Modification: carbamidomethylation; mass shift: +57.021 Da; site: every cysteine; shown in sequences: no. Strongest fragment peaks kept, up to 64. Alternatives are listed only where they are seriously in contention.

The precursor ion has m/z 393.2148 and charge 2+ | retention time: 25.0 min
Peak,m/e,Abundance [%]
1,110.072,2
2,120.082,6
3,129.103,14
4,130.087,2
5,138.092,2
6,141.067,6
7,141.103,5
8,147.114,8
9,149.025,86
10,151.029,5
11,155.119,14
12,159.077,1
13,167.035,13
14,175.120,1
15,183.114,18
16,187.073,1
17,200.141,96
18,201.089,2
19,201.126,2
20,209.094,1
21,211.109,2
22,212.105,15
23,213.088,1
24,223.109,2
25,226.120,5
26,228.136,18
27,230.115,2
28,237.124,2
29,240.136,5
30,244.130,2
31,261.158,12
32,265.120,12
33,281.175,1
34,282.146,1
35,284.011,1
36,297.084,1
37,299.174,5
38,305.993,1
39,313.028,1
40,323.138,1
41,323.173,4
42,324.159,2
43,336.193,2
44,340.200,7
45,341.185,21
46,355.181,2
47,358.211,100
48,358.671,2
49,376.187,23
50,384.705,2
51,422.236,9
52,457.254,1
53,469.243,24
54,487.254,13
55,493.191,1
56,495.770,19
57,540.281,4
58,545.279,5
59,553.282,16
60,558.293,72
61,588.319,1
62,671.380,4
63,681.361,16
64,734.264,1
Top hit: NLAEPNK
Match confidence: high, 99%
PTMs: none
Formula: C33H56N10O12
Monoisotopic mass: 784.4079 Da
Precursor mass error: +9.1 ppm
Cleavages seen: 6 of 6
From protein: Ankyrin repeat and SOCS box protein 2 (ASB2, Q96Q27)
Organism: Homo sapiens
Precursor neutral mass: 784.415 Da
Interpreted peaks: y_1 (147.114) | y_2 (261.158) | y_3 (358.211) | y_4 (487.254) | y_4²⁺ (244.130) | y_5 (558.293) | y_6 (671.380) | y_6²⁺ (336.193) | b_2 (228.136) | b_3 (299.174) | y_1-H2O (129.103) | y_1-NH3 (130.087) | y_3-H2O (340.200) | y_3-NH3 (341.185) | y_4-H2O (469.243) | y_5-H2O (540.281) | b_2-NH3 (211.109) | b_3-NH3 (282.146) | a_2 (200.141) | precursor-NH3²⁺ (384.705) | internal AE (201.089) | internal PN (212.105)

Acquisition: The origin of the sample is Homo sapiens. The proteins underwent trypsin digestion. Precursor fragmentation: HCD.